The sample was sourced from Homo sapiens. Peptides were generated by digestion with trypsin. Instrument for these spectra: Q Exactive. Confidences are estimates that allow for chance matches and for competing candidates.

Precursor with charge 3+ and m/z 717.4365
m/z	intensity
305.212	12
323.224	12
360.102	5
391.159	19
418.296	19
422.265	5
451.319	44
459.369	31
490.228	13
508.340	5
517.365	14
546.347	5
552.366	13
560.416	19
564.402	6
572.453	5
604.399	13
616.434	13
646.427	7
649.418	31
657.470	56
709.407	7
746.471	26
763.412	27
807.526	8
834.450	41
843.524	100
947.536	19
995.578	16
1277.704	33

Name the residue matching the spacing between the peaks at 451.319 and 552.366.
Difference 101.047, in line with threonine (T) (residue mass 101.048).

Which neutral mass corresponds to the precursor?
Take the m/z, subtract 1.00728, multiply what remains by 3, and you get 2149.288 Da.

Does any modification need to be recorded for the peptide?
Yes, list a TMTpro tag on the N-terminus and a TMTpro tag on K14.

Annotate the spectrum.
305.212,cleaved tag
418.296,b1
451.319,y1
517.365,b2
546.347,y7(2+)
552.366,y2
616.434,b3
807.526,y5

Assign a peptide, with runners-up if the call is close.
[TMTpro]-LVVWAADRQAALTK[TMTpro]
Assignment confidence: 99%

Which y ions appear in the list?
y1, y2, y5 and y7.

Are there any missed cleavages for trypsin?
The chain stayed uncut after R8, which makes 1.

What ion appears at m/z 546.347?
m/z 546.347 is identified as y7(2+), representing the last 7 residues (RQAALTK), charge 2+.